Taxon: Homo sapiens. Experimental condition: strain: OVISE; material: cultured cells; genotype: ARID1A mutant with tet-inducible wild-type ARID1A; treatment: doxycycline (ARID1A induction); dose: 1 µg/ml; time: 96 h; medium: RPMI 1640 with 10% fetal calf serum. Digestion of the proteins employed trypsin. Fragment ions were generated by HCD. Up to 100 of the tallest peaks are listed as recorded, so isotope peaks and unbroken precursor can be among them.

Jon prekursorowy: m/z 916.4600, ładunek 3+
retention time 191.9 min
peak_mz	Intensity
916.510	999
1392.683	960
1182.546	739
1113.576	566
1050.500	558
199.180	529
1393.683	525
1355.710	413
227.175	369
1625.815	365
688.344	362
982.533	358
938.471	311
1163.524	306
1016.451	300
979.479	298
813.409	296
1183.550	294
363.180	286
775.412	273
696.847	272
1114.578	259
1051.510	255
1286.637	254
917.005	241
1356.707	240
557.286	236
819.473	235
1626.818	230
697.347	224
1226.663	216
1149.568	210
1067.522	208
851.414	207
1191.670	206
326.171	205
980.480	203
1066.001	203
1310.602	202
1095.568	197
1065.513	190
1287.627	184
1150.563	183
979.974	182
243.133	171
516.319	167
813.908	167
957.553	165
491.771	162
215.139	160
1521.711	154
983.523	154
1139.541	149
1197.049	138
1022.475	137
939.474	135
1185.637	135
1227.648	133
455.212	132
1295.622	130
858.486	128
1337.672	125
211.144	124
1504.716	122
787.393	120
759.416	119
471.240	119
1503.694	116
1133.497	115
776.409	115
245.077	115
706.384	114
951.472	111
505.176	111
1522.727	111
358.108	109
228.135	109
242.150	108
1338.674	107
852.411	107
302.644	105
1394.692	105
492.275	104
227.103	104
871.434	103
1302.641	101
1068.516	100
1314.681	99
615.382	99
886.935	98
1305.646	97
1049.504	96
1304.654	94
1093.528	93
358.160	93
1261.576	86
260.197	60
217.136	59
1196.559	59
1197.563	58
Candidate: (ac)-KHGLEVIYMIEPIDEYC(cam)VQQLK
Confidence: very strong, 99%
Close rivals: none in contention
Calculated mass: 2746.3710 Da | Share of listed intensity explained: 51% | Precursor neutral mass: 2746.358 Da
Explained peaks:
1392.68 → y11
1182.55 → y9
1113.58 → b9
1050.50 → y8-NH3
1393.68 → y11+i
1355.71 → b11
982.53 → b8
938.47 → y7
1183.55 → y9+i
775.41 → y6
696.85 → y11²⁺
1114.58 → b9+i
1051.51 → y8-NH3+i
1356.71 → b11+i
557.29 → b9²⁺
819.47 → b7
697.35 → y11²⁺+i
1226.66 → b10
1067.52 → y8
326.17 → internal PID
1095.57 → b9-H2O
243.13 → internal LE
516.32 → y4
491.77 → b8²⁺
215.14 → internal LE-CO
1521.71 → y12
939.47 → y7+i
455.21 → internal EPID
1295.62 → y10
1337.67 → b11-H2O
211.14 → internal PI
1504.72 → y12-NH3
1503.69 → y12-H2O
776.41 → y6+i
245.08 → internal DE
706.38 → b6
1522.73 → y12+i
228.14 → internal VQ
242.15 → internal QL
1338.67 → b11-H2O+i
1394.69 → y11+2i
492.28 → b8²⁺+i
227.10 → internal EP
615.38 → y5
1049.50 → y8-H2O
358.16 → internal IDE
260.20 → y2